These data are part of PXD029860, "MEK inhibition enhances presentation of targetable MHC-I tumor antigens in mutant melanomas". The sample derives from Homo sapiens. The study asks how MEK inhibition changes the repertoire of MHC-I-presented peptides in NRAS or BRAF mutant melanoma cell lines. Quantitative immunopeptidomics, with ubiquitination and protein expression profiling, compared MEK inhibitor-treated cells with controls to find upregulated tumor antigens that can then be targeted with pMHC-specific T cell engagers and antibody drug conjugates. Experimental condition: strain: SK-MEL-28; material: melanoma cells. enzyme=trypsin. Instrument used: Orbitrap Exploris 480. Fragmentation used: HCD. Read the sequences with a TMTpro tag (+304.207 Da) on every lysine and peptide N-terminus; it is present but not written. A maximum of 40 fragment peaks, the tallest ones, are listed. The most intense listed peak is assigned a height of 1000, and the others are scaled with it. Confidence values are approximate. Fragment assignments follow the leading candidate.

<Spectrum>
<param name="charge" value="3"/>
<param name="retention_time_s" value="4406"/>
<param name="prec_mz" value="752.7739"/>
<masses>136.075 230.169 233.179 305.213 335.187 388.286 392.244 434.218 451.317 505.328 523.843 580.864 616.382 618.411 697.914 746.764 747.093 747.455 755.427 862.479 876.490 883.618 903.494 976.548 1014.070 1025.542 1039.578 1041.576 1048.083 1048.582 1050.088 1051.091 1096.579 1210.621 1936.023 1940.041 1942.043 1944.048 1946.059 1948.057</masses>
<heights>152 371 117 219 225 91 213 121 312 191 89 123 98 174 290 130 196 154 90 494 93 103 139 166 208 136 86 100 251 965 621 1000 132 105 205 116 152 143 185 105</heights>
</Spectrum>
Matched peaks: {"451.32": "y1 +K", "883.62": "y2 +K", "523.84": "y3^2 +Y", "580.86": "y4^2 +N", "616.38": "y5^2 +A", "697.91": "y6^2 +Y", "755.43": "y7^2 +D", "876.49": "y9^2 +LE", "392.24": "b1 +S", "505.33": "b2 +I", "618.41": "b3 +L", "747.46": "b4 +E", "862.48": "b5 +D", "1025.54": "b6 +Y", "1096.58": "b7 +A", "1210.62": "b8 +N", "903.49": "b10^2 +YK", "746.76": "p-H2O^3", "747.09": "p-NH3^3", "136.08": "imm. Y", "305.21": "cleaved tag"}
Putative IDs: {"SILEDYANYKK": "almost certain"}
Modified residues: only the fixed ones
Molecular formula: C85[13C]21H169N17[15N]6O29
Explained intensity: 41%
Organism: Homo sapiens
Observed mass: 2255.300 Da
Cleavage: one end was not made by the enzyme
Order taken from the database: none